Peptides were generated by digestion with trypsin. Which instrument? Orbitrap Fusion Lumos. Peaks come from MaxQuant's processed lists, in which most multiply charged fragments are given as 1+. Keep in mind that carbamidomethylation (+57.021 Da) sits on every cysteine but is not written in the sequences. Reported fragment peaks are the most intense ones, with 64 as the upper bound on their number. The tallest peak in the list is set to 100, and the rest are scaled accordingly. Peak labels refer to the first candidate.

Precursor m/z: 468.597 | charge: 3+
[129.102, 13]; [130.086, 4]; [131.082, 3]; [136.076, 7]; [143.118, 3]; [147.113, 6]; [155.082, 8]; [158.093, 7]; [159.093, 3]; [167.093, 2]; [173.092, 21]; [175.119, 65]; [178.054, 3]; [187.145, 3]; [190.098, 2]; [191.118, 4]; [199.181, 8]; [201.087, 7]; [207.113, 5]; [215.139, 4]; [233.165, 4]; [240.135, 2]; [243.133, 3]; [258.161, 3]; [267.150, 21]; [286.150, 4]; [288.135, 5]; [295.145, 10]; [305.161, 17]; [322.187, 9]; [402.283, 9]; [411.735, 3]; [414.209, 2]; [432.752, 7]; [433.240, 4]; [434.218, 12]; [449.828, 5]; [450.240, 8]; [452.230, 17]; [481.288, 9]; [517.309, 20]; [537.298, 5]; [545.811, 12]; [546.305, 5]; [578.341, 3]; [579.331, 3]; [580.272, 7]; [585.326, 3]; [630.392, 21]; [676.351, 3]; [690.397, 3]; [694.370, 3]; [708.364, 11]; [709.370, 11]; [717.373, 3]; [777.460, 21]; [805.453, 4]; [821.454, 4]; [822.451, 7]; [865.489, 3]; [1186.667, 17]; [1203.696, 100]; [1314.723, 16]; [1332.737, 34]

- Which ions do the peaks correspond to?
  * 175.12 = y1
* 322.19 = y2
* 578.34 = y4
* 481.29 = y7++
* 545.81 = y8++
* 1203.70 = y9
* 1332.74 = y10
* 201.09 = b2
* 158.09 = y1-NH3
* 305.16 = y2-NH3
* 537.30 = y8-NH3++
* 1186.67 = y9-NH3
* 1314.72 = y10-H2O
* 173.09 = a2
* 215.14 = int. EL-CO
* 243.13 = int. EL
* 286.15 = int. ER

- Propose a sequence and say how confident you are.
  #1 AELERLNKQFR [very high, 99%]

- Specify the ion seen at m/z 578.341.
  The annotation at m/z 578.341 is y4, which stands for the last 4 residues (KQFR), charge 1+.